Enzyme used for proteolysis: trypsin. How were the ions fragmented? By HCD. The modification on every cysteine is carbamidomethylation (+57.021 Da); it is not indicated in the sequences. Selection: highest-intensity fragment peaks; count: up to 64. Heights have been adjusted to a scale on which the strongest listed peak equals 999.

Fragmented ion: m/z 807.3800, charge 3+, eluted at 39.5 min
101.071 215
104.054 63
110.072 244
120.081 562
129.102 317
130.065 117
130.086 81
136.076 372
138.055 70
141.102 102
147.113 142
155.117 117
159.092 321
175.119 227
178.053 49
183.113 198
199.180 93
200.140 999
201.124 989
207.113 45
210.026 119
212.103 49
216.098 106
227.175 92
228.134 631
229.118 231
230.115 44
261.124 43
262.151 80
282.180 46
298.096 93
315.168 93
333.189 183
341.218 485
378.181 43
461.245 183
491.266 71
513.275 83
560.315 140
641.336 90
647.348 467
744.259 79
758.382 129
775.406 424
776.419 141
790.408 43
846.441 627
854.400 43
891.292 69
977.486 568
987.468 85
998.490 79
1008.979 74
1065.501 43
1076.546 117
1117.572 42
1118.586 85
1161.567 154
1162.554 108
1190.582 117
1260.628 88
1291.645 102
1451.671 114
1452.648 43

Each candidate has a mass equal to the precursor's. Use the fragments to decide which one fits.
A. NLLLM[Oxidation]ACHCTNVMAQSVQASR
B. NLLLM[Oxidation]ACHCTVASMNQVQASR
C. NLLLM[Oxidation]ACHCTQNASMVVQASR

Candidate A: NLLLM[Oxidation]ACHCTNVMAQSVQASR. Match counts for b and y ions: 15 for A, 10 for B and 10 for C.

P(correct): 0.99
Matched peaks: 101.071 is imm Q, 104.054 is imm M, 110.072 is imm H, 175.119 is y(1), 199.180 is internal-LL-CO, 200.140 is a(2), 216.098 is internal-TN, 227.175 is internal-LL, 228.134 is b(2), 262.151 is y(2), 298.096 is internal-CH, 315.168 is y(6)-H2O²⁺, 333.189 is y(3), 341.218 is b(3), 461.245 is y(4), 560.315 is y(5), 647.348 is y(6), 758.382 is y(7)-NH3, 775.406 is y(7), 846.441 is y(8), 977.486 is y(9), 1065.501 is b(9)-CH4SO, 1076.546 is y(10), 1190.582 is y(11), 1291.645 is y(12), 1451.671 is y(13)